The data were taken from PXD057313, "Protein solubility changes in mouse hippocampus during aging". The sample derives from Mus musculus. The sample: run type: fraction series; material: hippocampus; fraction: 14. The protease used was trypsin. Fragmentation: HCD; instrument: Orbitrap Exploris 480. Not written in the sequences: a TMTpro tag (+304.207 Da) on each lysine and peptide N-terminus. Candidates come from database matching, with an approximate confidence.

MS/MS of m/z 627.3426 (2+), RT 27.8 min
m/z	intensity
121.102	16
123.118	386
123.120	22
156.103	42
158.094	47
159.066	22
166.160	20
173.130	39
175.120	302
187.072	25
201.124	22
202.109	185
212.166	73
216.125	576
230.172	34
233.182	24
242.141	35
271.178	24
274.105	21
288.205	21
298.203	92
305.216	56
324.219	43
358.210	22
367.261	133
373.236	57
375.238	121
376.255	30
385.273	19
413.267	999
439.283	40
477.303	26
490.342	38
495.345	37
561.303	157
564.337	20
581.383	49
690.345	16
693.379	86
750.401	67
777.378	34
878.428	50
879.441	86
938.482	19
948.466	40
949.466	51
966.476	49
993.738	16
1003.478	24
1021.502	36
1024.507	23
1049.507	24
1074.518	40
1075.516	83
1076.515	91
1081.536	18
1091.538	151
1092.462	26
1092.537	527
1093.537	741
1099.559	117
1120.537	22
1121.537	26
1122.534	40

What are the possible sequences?
ATSEGESLR, almost certain

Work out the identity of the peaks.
{"175.120": "y1", "561.303": "y5", "375.238": "y3", "693.379": "b4", "879.441": "b6", "750.401": "b5", "305.216": "tag ion", "878.428": "y8", "966.476": "b7", "158.094": "y1-NH3", "948.466": "b7-H2O", "777.378": "y7", "376.255": "b1", "477.303": "b2", "271.178": "y2-NH3", "358.210": "y3-NH3", "288.205": "y2", "564.337": "b3", "938.482": "a7", "690.345": "y6"}

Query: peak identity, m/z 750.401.
m/z 750.401 is labelled b5, which refers to the first 5 residues (ATSEG), charge 1+.

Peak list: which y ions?
y1, y2, y3, y5, y6, y7 and y8.

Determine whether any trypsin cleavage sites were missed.
No missed sites.